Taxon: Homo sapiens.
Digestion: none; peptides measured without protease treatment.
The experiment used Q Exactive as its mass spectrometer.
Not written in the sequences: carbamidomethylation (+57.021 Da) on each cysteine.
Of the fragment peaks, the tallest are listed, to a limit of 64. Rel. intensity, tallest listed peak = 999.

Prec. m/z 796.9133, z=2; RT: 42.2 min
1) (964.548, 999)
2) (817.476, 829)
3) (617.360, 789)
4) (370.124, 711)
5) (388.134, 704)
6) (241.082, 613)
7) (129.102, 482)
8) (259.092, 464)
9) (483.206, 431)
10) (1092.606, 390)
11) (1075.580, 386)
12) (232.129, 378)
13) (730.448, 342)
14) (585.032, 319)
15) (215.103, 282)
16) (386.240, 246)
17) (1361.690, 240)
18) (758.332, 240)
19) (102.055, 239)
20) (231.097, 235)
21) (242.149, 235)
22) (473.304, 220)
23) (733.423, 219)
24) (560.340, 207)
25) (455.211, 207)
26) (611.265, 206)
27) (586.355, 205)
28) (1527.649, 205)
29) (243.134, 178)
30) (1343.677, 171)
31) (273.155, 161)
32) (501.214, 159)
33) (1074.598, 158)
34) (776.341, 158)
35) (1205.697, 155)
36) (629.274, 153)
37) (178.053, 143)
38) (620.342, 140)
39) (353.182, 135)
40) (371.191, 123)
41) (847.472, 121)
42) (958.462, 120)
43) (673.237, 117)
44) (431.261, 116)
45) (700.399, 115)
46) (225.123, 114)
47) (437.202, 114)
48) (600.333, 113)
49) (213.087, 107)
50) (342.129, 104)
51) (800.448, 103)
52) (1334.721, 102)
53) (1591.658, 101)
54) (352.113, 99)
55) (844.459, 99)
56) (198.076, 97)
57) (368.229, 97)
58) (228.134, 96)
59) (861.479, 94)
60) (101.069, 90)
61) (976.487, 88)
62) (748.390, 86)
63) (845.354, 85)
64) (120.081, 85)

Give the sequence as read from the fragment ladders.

The neutral mass calculated from the precursor m/z 796.9133 and charge 2+ is 1591.812 Da.

y series | from C-terminus | start H2O + H+ (19.018):
y2 232.129: +213.111 = a gap (could be G + R, or N + V, in either order)
y4 473.304: +241.175 = a gap (could be K + L/I, in either order)
y5 560.340: +87.036 = S
y6 617.360: +57.020 = G
y7 730.448: +113.088 = L/I
y8 817.476: +87.028 = S
y9 964.548: +147.072 = F
y10 1092.606: +128.058 = Q
y11 1205.697: +113.091 = L/I
y12 1334.721: +129.024 = E
Last y ion to MH+: 258.10 = possibly E + E

b-ion series, N-terminus onward, starting at 1.007 (a proton):
b2 259.092: +258.085 = possibly E + E
b3 388.134: +129.042 = E
b4 501.214: +113.080 = L/I
b5 629.274: +128.060 = Q
b6 776.341: +147.067 = F
b(n) 1361.690: +585.349 = a gap that this step does not resolve
Subtract the last b ion from the whole peptide (MH+, less water): 213.12 = a gap (could be G + R, or N + V, in either order)

Partial sequence: (258.085 Da)ELQFSLGS(241.175 Da)(213.111 Da). Any L could be I.

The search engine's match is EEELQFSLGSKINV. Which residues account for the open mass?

258.085 = EE (calculated 258.085)
241.175 = KI (calculated 241.179)
213.111 = NV (calculated 213.111)
Its calculated mass is 1591.809 Da, and the precursor gives 1591.812.

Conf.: 99%
Peaks accounted for: 232.129 = y2; 473.304 = y4; 560.340 = y5; 617.360 = y6; 730.448 = y7; 817.476 = y8; 964.548 = y9; 1092.606 = y10; 1205.697 = y11; 1334.721 = y12; 259.092 = b2; 388.134 = b3; 501.214 = b4; 629.274 = b5; 776.341 = b6; 1361.690 = b12; 215.103 = y2-NH3; 600.333 = y6-NH3; 800.448 = y8-NH3; 1074.598 = y10-H2O; 1075.580 = y10-NH3; 241.082 = b2-H2O; 370.124 = b3-H2O; 483.206 = b4-H2O; 611.265 = b5-H2O; 758.332 = b6-H2O; 845.354 = b7-H2O; 958.462 = b8-H2O; 1343.677 = b12-H2O; 102.055 = a1; 231.097 = a2; 225.123 = int. EL-H2O; 228.134 = int. IN; 242.149 = int. LQ; 243.134 = int. EL; 273.155 = int. GSK; 353.182 = int. ELQ-H2O; 371.191 = int. ELQ; 386.240 = int. LGSK; 101.069 = Q immonium; 120.081 = F immonium